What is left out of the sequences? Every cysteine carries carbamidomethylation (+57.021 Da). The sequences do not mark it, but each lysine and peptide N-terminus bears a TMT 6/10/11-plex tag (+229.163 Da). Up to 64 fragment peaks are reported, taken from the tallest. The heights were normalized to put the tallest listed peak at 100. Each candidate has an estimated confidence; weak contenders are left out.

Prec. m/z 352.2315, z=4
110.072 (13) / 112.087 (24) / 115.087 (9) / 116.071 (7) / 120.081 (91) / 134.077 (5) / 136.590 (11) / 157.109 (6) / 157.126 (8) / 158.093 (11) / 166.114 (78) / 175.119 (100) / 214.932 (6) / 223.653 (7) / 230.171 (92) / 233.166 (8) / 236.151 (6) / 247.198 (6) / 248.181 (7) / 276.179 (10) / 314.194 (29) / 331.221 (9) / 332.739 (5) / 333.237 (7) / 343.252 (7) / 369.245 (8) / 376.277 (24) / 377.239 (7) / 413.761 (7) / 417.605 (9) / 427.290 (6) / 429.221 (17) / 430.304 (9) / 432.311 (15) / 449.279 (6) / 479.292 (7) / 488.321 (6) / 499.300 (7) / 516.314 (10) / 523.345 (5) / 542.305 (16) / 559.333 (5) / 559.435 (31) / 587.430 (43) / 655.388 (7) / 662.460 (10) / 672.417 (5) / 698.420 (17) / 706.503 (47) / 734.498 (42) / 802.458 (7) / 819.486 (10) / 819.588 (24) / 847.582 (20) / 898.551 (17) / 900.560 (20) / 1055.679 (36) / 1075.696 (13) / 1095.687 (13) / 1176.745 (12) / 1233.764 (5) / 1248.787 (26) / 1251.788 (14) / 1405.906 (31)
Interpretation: KFLLDRR (0.99)
Elemental formula: C59[13C]8H114N16[15N]2O14
Precursor error: -0.1 ppm
Intensity explained: 64%
Cleavages seen: 5 of 6
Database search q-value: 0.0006
From protein: Eukaryotic translation initiation factor 4E-binding protein 2 (EIF4EBP2, Q13542)
Residues: 57-63
Measured neutral mass: 1404.897 Da
Residues the ladder does not order: L4-D5
Assignments:
110.072 (13) "none" / 112.087 (24) "Imm-R-NH3" / 115.087 (9) "none" / 116.071 (7) "none" / 120.081 (91) "Imm-F" / 134.077 (5) "none" / 136.590 (11) "none" / 157.109 (6) "y1-H2O" / 157.126 (8) "none" / 158.093 (11) "y1-NH3" / 166.114 (78) "y2++" / 175.119 (100) "y1" / 214.932 (6) "none" / 223.653 (7) "none" / 230.171 (92) "intact tag" / 233.166 (8) "none" / 236.151 (6) "none" / 247.198 (6) "none" / 248.181 (7) "none" / 276.179 (10) "none" / 314.194 (29) "y2-NH3" / 331.221 (9) "y2" / 332.739 (5) "none" / 333.237 (7) "none" / 343.252 (7) "none" / 369.245 (8) "none" / 376.277 (24) "none" / 377.239 (7) "none" / 413.761 (7) "none" / 417.605 (9) "none" / 427.290 (6) "none" / 429.221 (17) "y3-NH3" / 430.304 (9) "none" / 432.311 (15) "none" / 449.279 (6) "none" / 479.292 (7) "none" / 488.321 (6) "none" / 499.300 (7) "none" / 516.314 (10) "none" / 523.345 (5) "none" / 542.305 (16) "y4-NH3" / 559.333 (5) "y4" / 559.435 (31) "a1" / 587.430 (43) "b1" / 655.388 (7) "y5-NH3" / 662.460 (10) "none" / 672.417 (5) "y5" / 698.420 (17) "none" / 706.503 (47) "a2" / 734.498 (42) "b2" / 802.458 (7) "y6-NH3" / 819.486 (10) "y6" / 819.588 (24) "a3" / 847.582 (20) "b3" / 898.551 (17) "none" / 900.560 (20) "none" / 1055.679 (36) "none" / 1075.696 (13) "b5" / 1095.687 (13) "none" / 1176.745 (12) "none" / 1233.764 (5) "none" / 1248.787 (26) "none" / 1251.788 (14) "none" / 1405.906 (31) "precursor"

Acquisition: The origin of the sample is Homo sapiens. Sample details: strain: iPSC line with NKX2-1 GFP and SFTPC tdTomato reporters; material: iPSC-derived alveolar epithelial type 2 cells; genotype: doxycycline-inducible KRAS G12D in AAVS1; extract: whole proteome; tmt mix: doxycycline vs vehicle. The protein sample was treated with trypsin for digestion. Instrument: Q Exactive HF-X. Fragments with a clear isotope pattern were recalculated as singly charged ions.